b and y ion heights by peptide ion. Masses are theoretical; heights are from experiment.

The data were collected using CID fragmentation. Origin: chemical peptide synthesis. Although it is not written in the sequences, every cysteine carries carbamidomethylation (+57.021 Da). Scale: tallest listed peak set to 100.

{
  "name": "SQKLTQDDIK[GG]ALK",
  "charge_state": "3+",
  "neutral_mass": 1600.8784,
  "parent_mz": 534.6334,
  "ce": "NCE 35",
  "peaks": [[573.37,100,"y_4"],[693.90,92,"y_11 2+"],[686.46,41,"y_5"],[916.44,39,"b_8"],[522.79,37,"y_8 2+"],[458.72,34,"b_8 2+"],[331.23,33,"y_3"],[801.41,30,"b_7"],[344.19,29,"b_3"],[728.39,26,"b_12 2+"],[216.10,19,"b_2"],[401.25,18,"y_6 2+"],[671.85,15,"b_11 2+"],[457.28,14,"b_4"],[629.85,14,"y_10 2+"],[260.20,13,"y_2"],[558.32,12,"b_5"],[636.33,12,"b_10 2+"],[1029.52,9,"b_9"],[757.93,5,"y_12 2+"],[287.19,3,"y_4 2+"],[279.67,2,"b_5 2+"],[229.14,1,"b_4 2+"]]
}

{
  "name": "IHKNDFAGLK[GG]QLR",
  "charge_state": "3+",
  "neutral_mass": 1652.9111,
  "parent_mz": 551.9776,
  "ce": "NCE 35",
  "peaks": [[523.81,100,"y_8 2+"],[702.39,57,"y_11 2+"],[658.40,25,"y_4"],[416.26,18,"y_3"],[414.76,17,"y_6 2+"],[828.51,16,"y_6"],[251.15,14,"b_2"],[740.41,14,"b_12 2+"],[450.27,11,"y_7 2+"],[771.48,10,"y_5"],[386.25,8,"y_5 2+"],[498.77,8,"b_9 2+"],[608.32,8,"b_5"],[619.84,7,"b_10 2+"],[638.34,7,"y_10 2+"],[770.92,7,"y_12 2+"],[288.20,6,"y_2"],[413.71,6,"b_7 2+"],[826.42,6,"b_7"],[329.70,5,"y_4 2+"],[683.86,5,"b_11 2+"],[175.12,4,"y_1"],[442.22,4,"b_8 2+"],[755.38,4,"b_6"],[899.54,4,"y_7"],[493.29,3,"b_4"],[883.44,3,"b_8"],[378.20,2,"b_6 2+"],[996.53,2,"b_9"],[304.66,1,"b_5 2+"],[379.25,1,"b_3"],[581.32,1,"y_9 2+"],[1046.61,1,"y_8"]]
}

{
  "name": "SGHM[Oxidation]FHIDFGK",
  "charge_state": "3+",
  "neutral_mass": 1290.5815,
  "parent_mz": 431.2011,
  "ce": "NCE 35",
  "peaks": [[351.20,100,"y_3"],[574.27,90,"y_9 2+"],[471.20,81,"b_8 2+"],[579.31,67,"y_5"],[573.25,62,"b_10 2+"],[505.74,57,"y_8 2+"],[413.69,52,"b_7 2+"],[357.14,48,"b_6 2+"],[466.23,48,"y_4"],[544.73,33,"b_9 2+"],[602.78,19,"y_10 2+"],[282.12,14,"b_3"],[713.28,14,"b_6"],[147.11,10,"y_1"],[290.16,10,"y_5 2+"],[358.69,10,"y_6 2+"],[576.22,10,"b_5"],[145.06,5,"b_2"],[204.13,5,"y_2"],[716.37,5,"y_6"]]
}